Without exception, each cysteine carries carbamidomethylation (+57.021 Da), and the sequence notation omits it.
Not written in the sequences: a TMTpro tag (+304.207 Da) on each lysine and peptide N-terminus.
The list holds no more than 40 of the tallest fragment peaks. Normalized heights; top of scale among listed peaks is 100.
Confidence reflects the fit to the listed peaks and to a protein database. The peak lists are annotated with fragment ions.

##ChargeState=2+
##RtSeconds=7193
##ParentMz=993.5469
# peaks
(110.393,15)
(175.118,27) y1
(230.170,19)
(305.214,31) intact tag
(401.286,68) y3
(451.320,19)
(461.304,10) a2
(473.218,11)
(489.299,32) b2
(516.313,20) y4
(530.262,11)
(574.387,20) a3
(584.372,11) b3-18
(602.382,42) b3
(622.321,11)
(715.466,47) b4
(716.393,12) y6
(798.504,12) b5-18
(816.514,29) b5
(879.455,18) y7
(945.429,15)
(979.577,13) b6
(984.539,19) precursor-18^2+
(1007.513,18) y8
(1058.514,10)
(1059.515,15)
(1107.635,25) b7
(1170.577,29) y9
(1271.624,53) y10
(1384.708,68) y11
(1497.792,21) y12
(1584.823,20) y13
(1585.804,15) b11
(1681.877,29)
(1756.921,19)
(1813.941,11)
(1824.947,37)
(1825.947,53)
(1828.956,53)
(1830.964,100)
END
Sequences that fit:
#1 PSILTYQYAEDLIR (confidence 0.99)
PTMs: only the fixed ones | Calculated mass: 1985.0794 Da | Error: -0.1 ppm | Backbone bonds with an ion: 11 of 13 | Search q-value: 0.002 | Protein: Haloacid dehalogenase-like hydrolase domain-containing 5 (HDHD5, Q9BXW7) | Location: 280-293 | Protein's organism: Homo sapiens

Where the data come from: In terms of species, the sample is from Homo sapiens. The sample: strain: GSC456; material: glioblastoma stem cells; health: glioblastoma; fraction: 04. Peptides were generated by digestion with trypsin. How were the spectra acquired? On Orbitrap Fusion Lumos, using HCD.